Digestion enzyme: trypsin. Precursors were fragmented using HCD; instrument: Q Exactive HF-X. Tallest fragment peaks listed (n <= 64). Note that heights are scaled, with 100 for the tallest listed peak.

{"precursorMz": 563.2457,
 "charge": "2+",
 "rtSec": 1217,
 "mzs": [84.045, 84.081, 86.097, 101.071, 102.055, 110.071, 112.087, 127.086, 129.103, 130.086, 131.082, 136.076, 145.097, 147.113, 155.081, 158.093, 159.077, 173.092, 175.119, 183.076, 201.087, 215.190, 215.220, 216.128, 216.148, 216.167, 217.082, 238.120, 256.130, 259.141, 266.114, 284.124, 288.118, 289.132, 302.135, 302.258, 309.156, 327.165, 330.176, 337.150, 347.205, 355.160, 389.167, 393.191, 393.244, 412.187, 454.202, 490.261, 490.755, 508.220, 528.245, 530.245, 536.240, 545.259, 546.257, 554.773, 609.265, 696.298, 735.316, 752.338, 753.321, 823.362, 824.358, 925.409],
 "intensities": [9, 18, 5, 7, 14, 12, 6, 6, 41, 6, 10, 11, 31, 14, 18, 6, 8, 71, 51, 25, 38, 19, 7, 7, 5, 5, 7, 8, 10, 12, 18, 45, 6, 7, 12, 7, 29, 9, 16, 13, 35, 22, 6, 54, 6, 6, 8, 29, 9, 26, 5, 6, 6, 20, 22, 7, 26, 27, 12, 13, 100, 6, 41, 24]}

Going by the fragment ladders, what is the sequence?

With m/z 563.2457 and charge 2+, the precursor has a neutral mass of 1124.477 Da.

y series, C-terminal end first, starting from the mass of water plus a proton (19.018):
y1 175.119: +156.101 = R
y3 393.191: +218.072 = a gap that fits A + M(+15.99), or M + S (order open)
y4 508.220: +115.029 = a gap consistent with D
y5 609.265: +101.045 = T
y6 696.298: +87.033 = S
y7 753.321: +57.023 = G
y8 824.358: +71.037 = A
y9 925.409: +101.051 = T
Between the last y ion and the whole peptide (MH+): 200.08 = a gap that fits A + E (order open)

b fragments, read from the N-terminus, starting with one proton (1.007):
b2 201.087: +200.080 = a gap that fits A + E (order open)
b3 302.135: +101.048 = T

Together the steps give [200.080]TAGST[115.029][218.072]R, with each open stretch written as its mass.

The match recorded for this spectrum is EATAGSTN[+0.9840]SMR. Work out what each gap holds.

EA weighs 200.080, for the gap of 200.080.
N[+0.9840] weighs 115.027, for the gap of 115.029.
SM weighs 218.073, for the gap of 218.072.
Its calculated mass is 1124.477 Da, and the precursor gives 1124.477.

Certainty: 99%
Fragment ions:
- 175.119: y1
- 393.191: y3
- 508.220: y4
- 609.265: y5
- 696.298: y6
- 753.321: y7
- 824.358: y8
- 925.409: y9
- 201.087: b2
- 302.135: b3
- 158.093: y1-NH3
- 289.132: y2-NH3
- 735.316: y7-H2O
- 454.202: y9-H2O 2+
- 183.076: b2-H2O
- 284.124: b3-H2O
- 355.160: b4-H2O
- 412.187: b5-H2O
- 102.055: a1
- 173.092: a2
- 217.082: TN[+0.9840] internal
- 84.045: imm E-H2O
- 112.087: imm R-NH3